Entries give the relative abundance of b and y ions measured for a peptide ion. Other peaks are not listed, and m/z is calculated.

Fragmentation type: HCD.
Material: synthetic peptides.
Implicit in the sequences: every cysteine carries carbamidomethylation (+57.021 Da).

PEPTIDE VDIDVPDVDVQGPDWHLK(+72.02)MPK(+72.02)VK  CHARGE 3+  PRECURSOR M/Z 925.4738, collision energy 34
-----
147.113:339 "y1"
215.103:923 "b2"
246.181:99 "y2"
328.187:190 "b3"
443.214:999 "b4"
542.282:119 "b5"
543.350:828 "y4"
674.391:213 "y5"
790.419:199 "y12 2+"
874.507:195 "y6"
894.415:283 "b16 2+"
903.982:325 "y14 2+"
987.591:255 "y7"
1117.070:536 "y18 2+"
1124.650:269 "y8"
1522.809:172 "y11"
1579.830:400 "y12"
-----

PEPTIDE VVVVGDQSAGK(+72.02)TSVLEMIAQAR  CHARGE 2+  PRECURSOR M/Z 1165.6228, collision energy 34
-----
175.119:721 "y1"
199.144:999 "b2"
246.156:279 "y2"
298.213:682 "b3"
374.215:310 "y3"
445.252:482 "y4"
558.336:398 "y5"
689.376:317 "y6"
818.419:378 "y7"
931.503:354 "y8"
1030.571:233 "y9"
1117.603:506 "y10"
1218.651:880 "y11"
1418.767:200 "y12"
1475.789:806 "y13"
1546.826:324 "y14"
1633.858:428 "y15"
1933.965:208 "y18"
-----

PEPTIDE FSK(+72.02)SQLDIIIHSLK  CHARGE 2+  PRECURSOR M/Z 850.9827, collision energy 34
-----
147.113:327 "y1"
235.108:120 "b2"
260.197:133 "y2"
347.229:687 "y3"
435.224:295 "b3"
484.288:999 "y4"
522.256:125 "b4"
597.372:631 "y5"
650.314:56 "b5"
710.456:358 "y6"
733.932:70 "y12 2+"
823.540:339 "y7"
878.425:70 "b7"
938.567:626 "y8"
991.509:109 "b8"
1051.651:535 "y9"
1179.710:330 "y10"
1266.742:799 "y11"
1466.858:70 "y12"
1553.890:48 "y13"
-----

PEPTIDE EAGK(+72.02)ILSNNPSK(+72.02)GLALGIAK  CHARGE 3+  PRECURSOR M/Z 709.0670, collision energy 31
-----
147.113:621 "y1"
201.087:48 "b2"
218.150:616 "y2"
331.234:77 "y3"
386.216:206 "b7 2+"
388.255:402 "y4"
458.225:516 "b4"
471.803:31 "y9 2+"
500.259:192 "b9 2+"
501.340:543 "y5"
563.845:898 "y11 2+"
571.309:477 "b5"
572.377:275 "y6"
620.867:32 "y12 2+"
677.888:63 "y13 2+"
684.393:277 "b6"
685.461:213 "y7"
720.870:50 "b13 2+"
742.482:999 "y8"
869.473:154 "b16 2+"
885.468:126 "b8"
942.598:434 "y9"
1029.630:99 "y10"
1096.563:22 "b10"
1126.683:214 "y11"
1183.595:63 "b11"
1240.726:14 "y12"
1554.885:19 "y15"
-----

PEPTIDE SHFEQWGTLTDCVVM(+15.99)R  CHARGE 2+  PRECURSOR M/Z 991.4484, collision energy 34
-----
175.119:100 "y1"
225.098:999 "b2"
322.154:24 "y2"
372.167:499 "b3"
421.223:29 "y3"
501.209:247 "b4"
629.268:233 "b5"
815.347:70 "b6"
872.369:40 "b7"
973.416:14 "b8"
1086.500:30 "b9"
1167.550:35 "y10"
-----

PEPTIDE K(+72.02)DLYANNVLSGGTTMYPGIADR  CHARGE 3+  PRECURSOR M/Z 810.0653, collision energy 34
-----
175.119:323 "y1"
181.095:25 "y3 2+"
290.146:87 "y2"
314.674:111 "y6 2+"
316.150:250 "b2"
361.183:260 "y3"
429.234:415 "b3"
474.267:31 "y4"
531.289:139 "y5"
592.298:101 "b4"
628.341:999 "y6"
663.335:168 "b5"
777.378:107 "b6"
791.405:397 "y7"
900.927:30 "b16 2+"
1034.506:50 "b19 2+"
1325.615:48 "y13"
1438.699:63 "y14"
1506.743:36 "b14"
1637.784:66 "b15"
-----

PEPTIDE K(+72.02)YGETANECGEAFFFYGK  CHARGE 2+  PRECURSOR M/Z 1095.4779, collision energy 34
-----
147.113:276 "y1"
204.134:782 "y2"
364.187:383 "b2"
367.198:999 "y3"
421.208:607 "b3"
514.266:539 "y4"
550.251:139 "b4"
661.334:609 "y5"
722.336:87 "b6"
808.403:352 "y6"
879.440:308 "y7"
965.421:85 "b8"
993.914:85 "b16 2+"
1065.504:305 "y9"
-----

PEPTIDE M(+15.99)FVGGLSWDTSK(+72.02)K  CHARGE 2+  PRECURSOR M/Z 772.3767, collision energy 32
-----
147.113:123 "y1"
295.111:906 "b2"
347.229:182 "y2"
394.180:799 "b3"
434.261:182 "y3"
451.201:28 "b4"
508.222:47 "b5"
535.309:269 "y4"
575.791:8 "y10 2+"
621.307:48 "b6"
625.325:29 "y11 2+"
650.336:200 "y5"
708.339:13 "b7"
836.415:185 "y6"
923.447:415 "y7"
1009.445:1 "b9"
1036.531:83 "y8"
1093.552:235 "y9"
1150.574:999 "y10"
1249.642:396 "y11"
1396.711:29 "y12"
-----